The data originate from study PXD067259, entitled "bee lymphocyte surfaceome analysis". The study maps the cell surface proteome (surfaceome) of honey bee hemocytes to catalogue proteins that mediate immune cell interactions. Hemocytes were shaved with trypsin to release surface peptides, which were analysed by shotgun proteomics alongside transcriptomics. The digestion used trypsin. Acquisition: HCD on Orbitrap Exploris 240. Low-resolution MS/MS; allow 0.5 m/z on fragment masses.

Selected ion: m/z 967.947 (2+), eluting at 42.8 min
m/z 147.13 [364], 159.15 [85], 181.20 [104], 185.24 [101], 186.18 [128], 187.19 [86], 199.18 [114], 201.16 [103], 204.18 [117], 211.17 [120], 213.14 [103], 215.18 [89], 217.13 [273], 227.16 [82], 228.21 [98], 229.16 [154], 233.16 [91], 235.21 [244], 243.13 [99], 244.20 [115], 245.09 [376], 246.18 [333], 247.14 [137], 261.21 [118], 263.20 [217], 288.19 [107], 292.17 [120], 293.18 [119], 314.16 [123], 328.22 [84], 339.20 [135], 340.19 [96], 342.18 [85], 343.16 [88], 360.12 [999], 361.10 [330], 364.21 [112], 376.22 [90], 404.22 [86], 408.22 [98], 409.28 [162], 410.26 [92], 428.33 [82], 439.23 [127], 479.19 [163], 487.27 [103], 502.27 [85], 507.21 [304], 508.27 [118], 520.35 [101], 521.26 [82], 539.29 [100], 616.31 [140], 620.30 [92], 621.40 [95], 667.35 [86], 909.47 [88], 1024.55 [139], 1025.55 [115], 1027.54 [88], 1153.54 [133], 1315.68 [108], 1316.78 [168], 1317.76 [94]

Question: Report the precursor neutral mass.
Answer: 1933.879 Da = 2 × (m/z − 1.00728).

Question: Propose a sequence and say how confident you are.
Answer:
1. DEDFLYKDELEEYVK | 0.99

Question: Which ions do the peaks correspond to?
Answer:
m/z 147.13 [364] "y1", 159.15 [85] "none", 181.20 [104] "none", 185.24 [101] "none", 186.18 [128] "none", 187.19 [86] "none", 199.18 [114] "none", 201.16 [103] "none", 204.18 [117] "none", 211.17 [120] "none", 213.14 [103] "none", 215.18 [89] "none", 217.13 [273] "a2", 227.16 [82] "b2-H2O", 228.21 [98] "y2-H2O", 229.16 [154] "y2-NH3", 233.16 [91] "none", 235.21 [244] "none", 243.13 [99] "none", 244.20 [115] "none", 245.09 [376] "b2", 246.18 [333] "none", 247.14 [137] "none", 261.21 [118] "none", 263.20 [217] "none", 288.19 [107] "none", 292.17 [120] "none", 293.18 [119] "none", 314.16 [123] "none", 328.22 [84] "none", 339.20 [135] "none", 340.19 [96] "none", 342.18 [85] "b3-H2O", 343.16 [88] "none", 360.12 [999] "b3", 361.10 [330] "b3 M+1", 364.21 [112] "none", 376.22 [90] "none", 404.22 [86] "none", 408.22 [98] "none", 409.28 [162] "y3", 410.26 [92] "none", 428.33 [82] "none", 439.23 [127] "none", 479.19 [163] "a4", 487.27 [103] "none", 502.27 [85] "none", 507.21 [304] "b4", 508.27 [118] "b4 M+1", 520.35 [101] "none", 521.26 [82] "none", 539.29 [100] "none", 616.31 [140] "none", 620.30 [92] "b5", 621.40 [95] "none", 667.35 [86] "y5", 909.47 [88] "y7", 1024.55 [139] "y8", 1025.55 [115] "y8 M+1", 1027.54 [88] "none", 1153.54 [133] "none", 1315.68 [108] "y10", 1316.78 [168] "none", 1317.76 [94] "none"